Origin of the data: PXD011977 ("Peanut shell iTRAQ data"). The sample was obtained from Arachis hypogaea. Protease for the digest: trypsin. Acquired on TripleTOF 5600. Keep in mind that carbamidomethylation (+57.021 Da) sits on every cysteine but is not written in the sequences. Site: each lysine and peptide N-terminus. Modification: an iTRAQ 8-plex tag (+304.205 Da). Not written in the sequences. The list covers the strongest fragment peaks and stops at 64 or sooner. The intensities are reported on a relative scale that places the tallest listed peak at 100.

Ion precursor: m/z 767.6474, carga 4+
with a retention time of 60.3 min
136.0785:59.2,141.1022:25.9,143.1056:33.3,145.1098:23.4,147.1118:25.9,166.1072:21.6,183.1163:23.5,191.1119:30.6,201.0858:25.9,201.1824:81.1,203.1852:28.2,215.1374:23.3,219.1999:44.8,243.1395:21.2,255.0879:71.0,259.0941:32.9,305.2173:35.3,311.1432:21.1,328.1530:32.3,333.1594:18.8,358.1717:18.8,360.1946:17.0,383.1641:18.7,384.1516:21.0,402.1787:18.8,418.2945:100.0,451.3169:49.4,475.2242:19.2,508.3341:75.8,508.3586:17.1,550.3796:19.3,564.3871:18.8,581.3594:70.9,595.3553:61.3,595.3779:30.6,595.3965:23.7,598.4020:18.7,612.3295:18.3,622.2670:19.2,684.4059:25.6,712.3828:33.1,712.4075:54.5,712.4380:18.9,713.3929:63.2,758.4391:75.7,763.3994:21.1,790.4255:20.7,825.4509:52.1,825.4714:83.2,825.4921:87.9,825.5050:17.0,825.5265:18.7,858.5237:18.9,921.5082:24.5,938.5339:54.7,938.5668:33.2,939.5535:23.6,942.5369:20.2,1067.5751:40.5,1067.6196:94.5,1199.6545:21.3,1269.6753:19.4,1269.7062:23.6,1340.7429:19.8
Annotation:
y1+	451.3169
y2+	508.3341
y3+	595.3779
y4+	758.4391
b1+	418.2945
b2+	581.3594
b3+	712.4075
b4+	825.4921
b5+	938.5668
b6+	1067.6196
b8+	1269.6753
b9+	1340.7429
a3+	684.4059
parent-NH3++++	763.3994
internal MAAQ	402.1787
immonium Y	136.0785
Peptide candidates:
#1 LYMLIEMAAQGAQGGSAEAIYSGK - very strong, 99%
Modifications: only the fixed ones | Calculated monoisotopic mass: 3066.5980 Da | Cleavages seen: 12 of 23 | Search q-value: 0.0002 | Order not fixed by the main ion series: M7-A8, Q10-I20